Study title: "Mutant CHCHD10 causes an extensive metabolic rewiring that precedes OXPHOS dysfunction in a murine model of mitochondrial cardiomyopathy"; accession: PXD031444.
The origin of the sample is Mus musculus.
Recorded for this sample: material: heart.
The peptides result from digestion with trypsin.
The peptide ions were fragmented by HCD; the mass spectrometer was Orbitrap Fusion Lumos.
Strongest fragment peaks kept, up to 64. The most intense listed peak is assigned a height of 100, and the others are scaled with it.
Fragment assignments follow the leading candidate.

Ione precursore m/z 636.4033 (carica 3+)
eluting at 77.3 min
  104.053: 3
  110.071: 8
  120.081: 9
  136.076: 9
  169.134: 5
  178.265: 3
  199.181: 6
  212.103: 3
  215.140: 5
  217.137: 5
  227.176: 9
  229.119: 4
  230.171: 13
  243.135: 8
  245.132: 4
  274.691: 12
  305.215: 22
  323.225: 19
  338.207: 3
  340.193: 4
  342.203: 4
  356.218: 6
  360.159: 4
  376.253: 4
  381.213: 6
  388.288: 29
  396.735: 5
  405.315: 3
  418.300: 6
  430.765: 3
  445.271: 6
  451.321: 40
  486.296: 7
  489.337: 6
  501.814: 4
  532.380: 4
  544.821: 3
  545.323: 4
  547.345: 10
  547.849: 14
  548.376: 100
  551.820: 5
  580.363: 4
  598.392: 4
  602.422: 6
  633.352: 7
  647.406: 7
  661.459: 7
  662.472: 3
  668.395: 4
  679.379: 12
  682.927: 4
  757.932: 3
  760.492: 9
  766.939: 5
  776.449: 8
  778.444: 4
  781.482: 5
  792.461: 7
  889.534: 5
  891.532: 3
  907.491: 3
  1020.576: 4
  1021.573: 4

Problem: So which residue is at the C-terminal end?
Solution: Residue: lysine (K).

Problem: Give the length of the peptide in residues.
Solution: 11 residues long.

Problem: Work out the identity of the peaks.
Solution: 104.05 (immonium M); 217.14 (a2); 245.13 (b2); 274.69 (y2++); 305.22 (cleaved tag); 338.21 (int. ELL-H2O); 342.20 (int. VEL); 356.22 (int. ELL); 360.16 (b3); 396.74 (b4++); 451.32 (y1); 548.38 (y2); 647.41 (int. DK(+304.21)V); 661.46 (y3); 679.38 (int. MDK(+304.21)); 776.45 (int. DK(+304.21)VE); 778.44 (int. MDK(+304.21)V); 792.46 (b4); 891.53 (b5); 1020.58 (b6); 1021.57 (b6 iso1)

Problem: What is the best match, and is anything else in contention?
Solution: LMDK(+304.21)VELLLPK(+304.21)
Conf.: 99%
Not ruled out: none

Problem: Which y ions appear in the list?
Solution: y1, y2 and y3.